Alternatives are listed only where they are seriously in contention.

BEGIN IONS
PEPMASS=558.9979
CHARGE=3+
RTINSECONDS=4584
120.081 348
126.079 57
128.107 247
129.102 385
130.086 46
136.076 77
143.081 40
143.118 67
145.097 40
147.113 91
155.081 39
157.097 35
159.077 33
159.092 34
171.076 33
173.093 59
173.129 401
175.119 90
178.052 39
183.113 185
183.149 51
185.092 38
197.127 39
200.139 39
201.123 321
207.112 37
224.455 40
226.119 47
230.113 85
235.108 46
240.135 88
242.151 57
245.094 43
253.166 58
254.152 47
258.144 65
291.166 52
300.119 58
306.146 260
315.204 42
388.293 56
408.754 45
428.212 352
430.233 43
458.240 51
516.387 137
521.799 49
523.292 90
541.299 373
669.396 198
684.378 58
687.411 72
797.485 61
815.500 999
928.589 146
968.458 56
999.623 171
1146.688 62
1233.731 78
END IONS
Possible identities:
- VTAGISFAIPSDKIKK, probability 99%
Modified residues: none; Elemental formula: C77H131N19O22; Calculated monoisotopic mass: 1673.9716 Da; Error: +0.2 ppm; Share of listed intensity explained: 77%; Bonds covered: 9 of 15; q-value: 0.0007; From protein: Serine protease HTRA1 (HTRA1, Q92743); Residues: 347-362
Peak identities: 147.113 y1 +K, 388.293 y3 +IK, 516.387 y4 +K, 815.500 y7 +PSD, 928.589 y8 +I, 999.623 y9 +A, 1146.688 y10 +F, 1233.731 y11 +S, 201.123 b2 +VT, 129.102 y1-18, 130.086 y1-17, 797.485 y7-18, 183.113 b2-18, 254.152 b3-18, 173.129 a2, 145.097 TA-28 internal, 155.081 TA-18 internal, 157.097 PS-28 internal, 173.093 TA internal, 185.092 PS internal, 207.112 SF-28 internal, 230.113 TAG internal, 235.108 SF internal, 240.135 GIS-18 internal, 242.151 AGI internal, 258.144 GIS internal, 300.119 PSD internal, 306.146 SFA internal, 428.212 PSDK internal, 541.299 PSDKI internal, 669.396 PSDKIK internal, 120.081 immonium F

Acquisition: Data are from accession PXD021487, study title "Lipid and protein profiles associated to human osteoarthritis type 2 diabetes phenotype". The origin of the sample is Homo sapiens. Cartilage proteins digested with trypsin; peptides trapped and separated on a PepMap C18 nano column (180 min acetonitrile gradient), Q Exactive positive mode DDA top-10; label-free quantification in Proteome Discoverer 2.2. Experimental condition: material: cartilage; clinical group: osteoarthritis. The protein sample was treated with trypsin for digestion. Instrument: Q Exactive; fragmentation: HCD.